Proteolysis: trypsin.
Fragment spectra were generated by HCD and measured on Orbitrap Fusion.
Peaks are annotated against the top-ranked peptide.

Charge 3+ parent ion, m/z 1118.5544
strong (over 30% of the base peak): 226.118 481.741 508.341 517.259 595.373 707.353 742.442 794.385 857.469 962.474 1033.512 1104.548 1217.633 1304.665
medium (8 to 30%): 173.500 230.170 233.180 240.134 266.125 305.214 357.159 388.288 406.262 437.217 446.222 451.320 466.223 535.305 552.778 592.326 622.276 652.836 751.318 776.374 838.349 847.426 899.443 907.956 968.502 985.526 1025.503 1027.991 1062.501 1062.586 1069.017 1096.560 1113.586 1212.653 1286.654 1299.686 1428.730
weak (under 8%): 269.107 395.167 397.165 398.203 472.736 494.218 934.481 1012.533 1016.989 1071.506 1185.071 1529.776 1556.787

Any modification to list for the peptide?
Yes. Modification entry: a TMTpro tag on the N-terminus and a TMTpro tag on K26.

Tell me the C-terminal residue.
Lysine, symbol K.

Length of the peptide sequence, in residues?
26 residues in total.

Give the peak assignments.
226.118 is PQ internal, 240.134 is PAA internal, 266.125 is HQ internal, 269.107 is MH internal, 305.214 is cleaved tag, 357.159 is PQM internal, 395.167 is HQE internal, 397.165 is QMH internal, 406.262 is b1, 451.320 is y1, 494.218 is PQMH internal, 508.341 is y2, 535.305 is b2, 592.326 is b3, 595.373 is y3, 622.276 is PQMHQ internal, 707.353 is b4, 742.442 is y4, 751.318 is PQMHQE internal, 776.374 is b5-H2O, 794.385 is b5, 847.426 is y12^2, 857.469 is y5, 899.443 is b15^2, 934.481 is a7, 962.474 is b7, 968.502 is y6-NH3, 985.526 is y6, 1016.989 is y15-NH3^2, 1025.503 is y15^2, 1027.991 is b17^2, 1033.512 is b8, 1062.501 is b18-H2O^2, 1069.017 is y16^2, 1071.506 is b18^2, 1096.560 is y7-NH3, 1104.548 is b9, 1113.586 is y7, 1185.071 is b20^2, 1212.653 is y8, 1217.633 is b10, 1286.654 is b11-H2O, 1299.686 is y9, 1304.665 is b11, 1428.730 is y10, 1529.776 is b13, 1556.787 is y11

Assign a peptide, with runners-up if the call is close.
(+304.21)-TEGDSPAAALSPQMHQESVQQDFSGK(+304.21) (99%)

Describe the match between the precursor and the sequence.
Compared with the calculated m/z (1118.5570), the error amounts to -2.3 ppm.

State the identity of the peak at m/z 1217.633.
m/z 1217.633 represents b10, namely the first 10 residues (TEGDSPAAAL), charge 1+.

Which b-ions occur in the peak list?
b1, b2, b3, b4, b5, b7, b8, b9, b10, b11, b13, b15, b17, b18 and b20.

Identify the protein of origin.
Ankyrin 2 (Ank2, F1M5N3), residues 3684 to 3709; the same sequence is also encoded elsewhere (other genes: 1).